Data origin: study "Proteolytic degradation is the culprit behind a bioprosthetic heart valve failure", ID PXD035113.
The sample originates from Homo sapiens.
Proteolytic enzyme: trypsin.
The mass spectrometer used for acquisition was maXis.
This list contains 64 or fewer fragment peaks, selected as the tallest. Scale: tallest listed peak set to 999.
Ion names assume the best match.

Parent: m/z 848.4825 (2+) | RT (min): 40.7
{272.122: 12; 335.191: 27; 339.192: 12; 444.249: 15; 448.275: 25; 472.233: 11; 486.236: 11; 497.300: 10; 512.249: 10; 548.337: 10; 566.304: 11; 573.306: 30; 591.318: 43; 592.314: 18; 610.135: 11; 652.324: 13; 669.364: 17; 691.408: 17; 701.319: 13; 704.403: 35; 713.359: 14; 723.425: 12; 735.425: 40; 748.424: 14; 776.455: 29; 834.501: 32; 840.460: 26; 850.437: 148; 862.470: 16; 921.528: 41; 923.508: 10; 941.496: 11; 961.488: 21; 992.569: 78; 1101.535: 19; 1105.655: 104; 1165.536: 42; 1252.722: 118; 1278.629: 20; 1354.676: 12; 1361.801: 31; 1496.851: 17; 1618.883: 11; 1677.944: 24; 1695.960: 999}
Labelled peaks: 335.191 [y3]; 448.275 [y4]; 735.425 [y7]; 834.501 [y8]; 921.528 [y9]; 992.569 [y10]; 1105.655 [y11]; 1252.722 [y12]; 748.424 [y14++]; 444.249 [b4]; 591.318 [b5]; 704.403 [b6]; 862.470 [b8]; 573.306 [b5-H2O]; 566.304 [b11-H2O++]; 1695.960 [parent]
Top candidate: SLDKFLASVSTVLTSK (99%)
Modified residues: none
Molecular formula: C76H130N18O25
Monoisotopic mass: 1694.9455 Da
Error: +2.9 ppm
Intensity explained: 73%
Backbone bonds with an ion: 9 of 15